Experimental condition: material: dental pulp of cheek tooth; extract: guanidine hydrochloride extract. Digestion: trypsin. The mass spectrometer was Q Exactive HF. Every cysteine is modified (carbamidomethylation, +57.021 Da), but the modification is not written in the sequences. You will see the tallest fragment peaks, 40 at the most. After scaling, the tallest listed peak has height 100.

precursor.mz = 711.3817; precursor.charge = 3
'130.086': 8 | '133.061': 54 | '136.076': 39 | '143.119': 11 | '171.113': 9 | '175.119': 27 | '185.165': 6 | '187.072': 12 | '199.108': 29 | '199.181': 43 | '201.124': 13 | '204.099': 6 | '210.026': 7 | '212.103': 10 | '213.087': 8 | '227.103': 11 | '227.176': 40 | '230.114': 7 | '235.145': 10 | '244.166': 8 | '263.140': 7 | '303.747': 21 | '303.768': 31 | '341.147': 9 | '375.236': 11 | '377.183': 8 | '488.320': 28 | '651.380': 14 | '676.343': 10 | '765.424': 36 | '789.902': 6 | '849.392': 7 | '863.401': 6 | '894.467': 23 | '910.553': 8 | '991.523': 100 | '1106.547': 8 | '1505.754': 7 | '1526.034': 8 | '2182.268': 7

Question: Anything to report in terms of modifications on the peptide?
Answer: No, none.

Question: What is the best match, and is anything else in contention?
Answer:
1. LLVTQTAEGLDPENYLSIR (0.99)

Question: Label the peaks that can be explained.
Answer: 136.076 -> immonium Y, 143.119 -> int(GL-CO), 171.113 -> int(GL), 175.119 -> y1, 187.072 -> int(EG), 199.108 -> int(PE-CO), 199.181 -> a2, 201.124 -> int(VT), 212.103 -> int(TQ-H2O), 213.087 -> int(DP), 227.103 -> int(PE), 227.176 -> b2, 230.114 -> int(TQ), 341.147 -> int(PEN), 375.236 -> y3, 488.320 -> y4, 651.380 -> y5, 765.424 -> y6, 894.467 -> y7, 991.523 -> y8, 1106.547 -> y9

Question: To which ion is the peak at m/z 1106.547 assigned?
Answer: m/z 1106.547 is y9: the last 9 residues (DPENYLSIR), charge 1+.

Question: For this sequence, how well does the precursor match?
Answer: Error +3.4 ppm vs. calculated m/z 711.3793.

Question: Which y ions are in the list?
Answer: y1, y3, y4, y5, y6, y7, y8 and y9.